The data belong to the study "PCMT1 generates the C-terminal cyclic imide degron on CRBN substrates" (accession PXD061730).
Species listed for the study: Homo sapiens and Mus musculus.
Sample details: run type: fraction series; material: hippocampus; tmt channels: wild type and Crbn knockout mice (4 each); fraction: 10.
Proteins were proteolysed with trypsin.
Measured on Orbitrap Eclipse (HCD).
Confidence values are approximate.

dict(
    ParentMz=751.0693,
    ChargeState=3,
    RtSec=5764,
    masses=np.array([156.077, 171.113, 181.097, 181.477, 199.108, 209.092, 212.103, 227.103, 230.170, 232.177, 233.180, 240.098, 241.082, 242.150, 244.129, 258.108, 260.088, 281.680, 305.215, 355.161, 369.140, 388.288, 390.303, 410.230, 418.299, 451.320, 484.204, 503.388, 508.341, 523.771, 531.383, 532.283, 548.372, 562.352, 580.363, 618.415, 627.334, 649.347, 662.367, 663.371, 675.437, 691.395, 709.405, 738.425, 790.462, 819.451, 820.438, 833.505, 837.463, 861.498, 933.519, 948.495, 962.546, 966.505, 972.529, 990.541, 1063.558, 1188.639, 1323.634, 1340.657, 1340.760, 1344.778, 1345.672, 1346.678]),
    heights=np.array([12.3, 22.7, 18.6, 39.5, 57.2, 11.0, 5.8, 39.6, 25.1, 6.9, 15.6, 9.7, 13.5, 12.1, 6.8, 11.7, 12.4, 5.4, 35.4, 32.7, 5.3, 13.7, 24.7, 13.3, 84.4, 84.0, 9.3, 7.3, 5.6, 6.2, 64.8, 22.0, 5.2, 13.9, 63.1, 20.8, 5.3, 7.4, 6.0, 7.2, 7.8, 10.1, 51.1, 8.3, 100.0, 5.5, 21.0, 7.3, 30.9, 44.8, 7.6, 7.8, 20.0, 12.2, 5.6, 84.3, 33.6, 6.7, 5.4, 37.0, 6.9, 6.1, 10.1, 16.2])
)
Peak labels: y1 +K[+304.2071] at 451.320, y2 +E at 580.363, y3 +E at 709.405, y4 +Q at 837.463, y5 +E at 966.505, y6 +P at 1063.558, y6^2 at 532.283, b1 +[+304.2071]-L at 418.299, b2 +I at 531.383, b3 +S at 618.415, b4 +G at 675.437, b5 +D at 790.462, b6 +A at 861.498, b7 +E at 990.541, b9 +PT at 1188.639, y2-H2O at 562.352, y2-H2O^2 at 281.680, y3-H2O at 691.395, y4-H2O at 819.451, y4-NH3 at 820.438, y4-H2O^2 at 410.230, y5-H2O at 948.495, y6-NH3^2 at 523.771, b7-H2O at 972.529, a1 at 390.303, a2 at 503.388, a6 at 833.505, a7 at 962.546, internal PT-CO at 171.113, internal PT-H2O at 181.097, internal PT at 199.108, internal EP-H2O at 209.092, internal EP at 227.103, internal EQ-H2O at 240.098, internal EQ at 258.108, internal SGD at 260.088, internal PEQ at 355.161, internal PEQE at 484.204, whole tag at 305.215
Best hit: [+304.2071]-LISGDAEPTPEQEEK[+304.2071], 0.99
Modifications: a TMTpro tag on the N-terminus and a TMTpro tag on K15; Formula: C85[13C]14H161N19[15N]4O35; Error: -0.7 ppm; Intensity explained: 79%; Cleavages seen: 13 of 14; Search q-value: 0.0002; Measured neutral mass: 2250.186 Da; Order not shown by the fragments: P8-T9